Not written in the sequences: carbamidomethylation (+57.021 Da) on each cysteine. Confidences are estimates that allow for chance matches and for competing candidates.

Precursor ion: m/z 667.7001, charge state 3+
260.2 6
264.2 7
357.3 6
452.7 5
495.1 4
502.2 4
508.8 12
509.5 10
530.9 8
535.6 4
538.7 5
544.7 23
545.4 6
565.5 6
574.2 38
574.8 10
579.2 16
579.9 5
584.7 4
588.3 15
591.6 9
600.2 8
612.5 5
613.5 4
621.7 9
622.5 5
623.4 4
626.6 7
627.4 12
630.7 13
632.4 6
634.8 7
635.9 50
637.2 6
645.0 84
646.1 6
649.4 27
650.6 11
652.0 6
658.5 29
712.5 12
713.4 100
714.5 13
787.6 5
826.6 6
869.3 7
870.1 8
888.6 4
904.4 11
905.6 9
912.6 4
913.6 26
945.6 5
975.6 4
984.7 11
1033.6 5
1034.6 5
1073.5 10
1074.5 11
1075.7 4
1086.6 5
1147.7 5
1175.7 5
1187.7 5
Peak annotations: 713.4: y7, 357.3: y7++, 826.6: y8 +I, 913.6: y9 +S, 984.7: y10 +A, 264.2: b2 +R[Label:13C(6)15N(4)]P, 612.5: b5 +K[Label:13C(6)15N(2)]PD, 904.4: b7 +YE, 509.5: b8++ +L, 544.7: b9++ +A, 1175.7: b10 +S, 588.3: b10++, 645.0: b11++ +I, 574.2: y16-H2O+++, 635.9: b11-H2O++, 714.5: y7 M+1
Leading candidate: R[Label:13C(6)15N(4)]PK[Label:13C(6)15N(2)]PDYELASIPTVSSSK[Label:13C(6)15N(2)]
How sure: highly likely
Calculated monoisotopic mass: 2000.0789 Da | Mass error: -0.2 ppm | Explained intensity: 53% | Backbone bonds with an ion: 7 of 17 | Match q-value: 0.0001 | Protein match: Pyruvate carboxylase (pycA, A0A0H3JRU9) | Position in protein: 487-504 | Measured neutral mass: 2000.078 Da

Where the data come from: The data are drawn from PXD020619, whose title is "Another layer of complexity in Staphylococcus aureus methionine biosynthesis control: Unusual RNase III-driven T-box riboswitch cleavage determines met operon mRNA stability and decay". Sample: Staphylococcus aureus subsp. aureus str. Newman. Digestion enzyme: trypsin. Fragmentation by CID. Expect fragment mass errors of up to 0.5 m/z.